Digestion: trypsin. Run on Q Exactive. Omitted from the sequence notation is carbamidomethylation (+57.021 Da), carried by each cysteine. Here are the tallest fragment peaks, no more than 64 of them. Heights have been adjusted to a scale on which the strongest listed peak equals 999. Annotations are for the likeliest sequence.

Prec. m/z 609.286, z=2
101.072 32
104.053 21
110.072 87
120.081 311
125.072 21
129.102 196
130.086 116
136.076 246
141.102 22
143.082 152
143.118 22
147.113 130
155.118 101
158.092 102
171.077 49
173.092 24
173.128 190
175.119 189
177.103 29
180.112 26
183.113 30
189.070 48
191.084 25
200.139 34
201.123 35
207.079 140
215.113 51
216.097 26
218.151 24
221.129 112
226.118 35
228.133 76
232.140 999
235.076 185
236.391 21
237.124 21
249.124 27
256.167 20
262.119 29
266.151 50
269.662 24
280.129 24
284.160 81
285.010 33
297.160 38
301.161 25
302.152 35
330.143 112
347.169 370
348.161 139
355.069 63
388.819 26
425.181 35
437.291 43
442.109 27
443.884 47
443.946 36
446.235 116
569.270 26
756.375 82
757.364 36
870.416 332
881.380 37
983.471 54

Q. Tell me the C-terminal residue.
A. R, arginine.

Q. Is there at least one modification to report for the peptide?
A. Yes. To be listed: oxidation on M1 and deamidation on N8.

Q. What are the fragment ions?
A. 104.053 [imm(M)]; 120.081 [imm(F)]; 136.076 [imm(Y)]; 158.092 [y1-NH3]; 171.077 [b2-CH4SO]; 173.128 [internal SI-CO]; 175.119 [y1]; 183.113 [internal SI-H2O]; 200.139 [internal IN-CO]; 201.123 [internal SI]; 207.079 [a2]; 215.113 [y2-NH3]; 228.133 [internal IN]; 232.140 [y2]; 235.076 [b2]; 262.119 [internal NF]; 284.160 [b3-CH4SO]; 330.143 [b3-H2O]; 347.169 [y3]; 348.161 [b3]; 425.181 [internal NFY]; 446.235 [y4]; 756.375 [y6]; 870.416 [y7]

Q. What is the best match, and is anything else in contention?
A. M[+15.9949]SINFYVN[+0.9840]GR, probability 99%

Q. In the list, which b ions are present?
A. b2 and b3.

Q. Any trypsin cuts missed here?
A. There are none.

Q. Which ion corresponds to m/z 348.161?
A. Peak m/z 348.161 -> b3: the first 3 residues (MSI), charge 1+.

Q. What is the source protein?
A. Outer membrane protein beta-barrel domain-containing protein (TPHV1_70042, A0A0B7GWW7, Treponema phagedenis), residues 147 to 156; number of other genes with the same peptide: 1.